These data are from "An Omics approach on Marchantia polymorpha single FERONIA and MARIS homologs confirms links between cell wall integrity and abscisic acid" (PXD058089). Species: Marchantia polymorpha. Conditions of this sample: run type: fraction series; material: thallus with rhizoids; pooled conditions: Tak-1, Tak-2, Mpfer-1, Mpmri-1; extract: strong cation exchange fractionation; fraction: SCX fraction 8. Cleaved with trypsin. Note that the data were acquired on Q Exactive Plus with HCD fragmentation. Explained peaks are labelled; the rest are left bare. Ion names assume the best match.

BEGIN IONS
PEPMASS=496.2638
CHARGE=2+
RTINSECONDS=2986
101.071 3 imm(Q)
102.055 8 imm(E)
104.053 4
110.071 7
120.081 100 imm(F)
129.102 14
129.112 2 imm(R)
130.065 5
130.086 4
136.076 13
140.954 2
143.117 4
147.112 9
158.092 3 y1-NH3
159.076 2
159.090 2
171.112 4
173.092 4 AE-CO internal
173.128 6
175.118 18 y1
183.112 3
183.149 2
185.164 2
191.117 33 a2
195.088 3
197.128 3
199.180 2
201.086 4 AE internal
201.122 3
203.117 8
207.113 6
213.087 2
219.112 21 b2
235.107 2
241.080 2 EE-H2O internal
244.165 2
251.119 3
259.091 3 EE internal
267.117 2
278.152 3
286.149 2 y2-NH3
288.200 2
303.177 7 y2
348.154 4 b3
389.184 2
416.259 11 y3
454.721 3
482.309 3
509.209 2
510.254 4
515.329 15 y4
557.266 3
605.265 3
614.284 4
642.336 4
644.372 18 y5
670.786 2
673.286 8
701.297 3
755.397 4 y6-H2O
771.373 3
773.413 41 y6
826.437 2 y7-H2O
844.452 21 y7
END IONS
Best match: FAEEVLQR (confidence 99%)
Monoisotopic mass: 990.5134 Da
Error: -0.4 ppm
Explained intensity: 66%
Bond coverage: 7 of 7
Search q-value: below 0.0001
From protein: Trafficking protein particle complex subunit (AXG93_4225s1190, A0A176WU32)
Protein's organism: Marchantia polymorpha